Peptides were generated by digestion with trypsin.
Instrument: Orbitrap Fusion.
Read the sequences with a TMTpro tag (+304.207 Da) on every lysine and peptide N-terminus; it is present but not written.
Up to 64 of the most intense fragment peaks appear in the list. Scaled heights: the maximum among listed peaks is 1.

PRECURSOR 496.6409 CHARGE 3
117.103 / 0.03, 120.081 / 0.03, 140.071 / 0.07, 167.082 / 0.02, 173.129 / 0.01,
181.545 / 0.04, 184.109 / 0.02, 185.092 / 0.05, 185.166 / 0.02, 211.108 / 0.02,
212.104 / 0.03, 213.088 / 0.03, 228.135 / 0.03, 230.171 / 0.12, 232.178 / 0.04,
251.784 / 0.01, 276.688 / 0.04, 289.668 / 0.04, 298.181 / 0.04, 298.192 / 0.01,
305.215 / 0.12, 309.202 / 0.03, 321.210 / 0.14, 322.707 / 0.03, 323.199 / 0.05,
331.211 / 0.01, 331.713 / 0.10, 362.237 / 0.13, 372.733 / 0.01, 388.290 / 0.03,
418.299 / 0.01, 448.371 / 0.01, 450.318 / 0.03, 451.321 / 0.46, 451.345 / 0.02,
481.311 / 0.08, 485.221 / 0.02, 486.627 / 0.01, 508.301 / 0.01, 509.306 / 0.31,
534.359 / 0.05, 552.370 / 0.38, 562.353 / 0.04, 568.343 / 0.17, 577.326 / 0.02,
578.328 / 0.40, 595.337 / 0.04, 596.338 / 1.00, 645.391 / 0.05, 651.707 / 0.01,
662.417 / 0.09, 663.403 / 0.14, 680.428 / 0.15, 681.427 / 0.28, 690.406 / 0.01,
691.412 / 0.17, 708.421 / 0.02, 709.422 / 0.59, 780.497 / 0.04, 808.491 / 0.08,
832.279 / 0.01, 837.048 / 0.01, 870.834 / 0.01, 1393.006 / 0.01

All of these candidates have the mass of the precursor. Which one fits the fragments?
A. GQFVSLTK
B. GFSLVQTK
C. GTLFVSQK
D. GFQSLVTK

B, that is, GFSLVQTK.

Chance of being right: 0.99
Matched peaks: 120.081 imm F, 228.135 internal VQ, 276.688 y2^2, 305.215 cleaved tag, 331.713 y3-H2O^2, 362.237 b1, 451.321 y1, 481.311 a2, 509.306 b2, 534.359 y2-H2O, 552.370 y2, 568.343 a3, 578.328 b3-H2O, 596.338 b3, 662.417 y3-H2O, 663.403 y3-NH3, 680.428 y3, 681.427 a4, 691.412 b4-H2O, 709.422 b4, 780.497 a5, 808.491 b5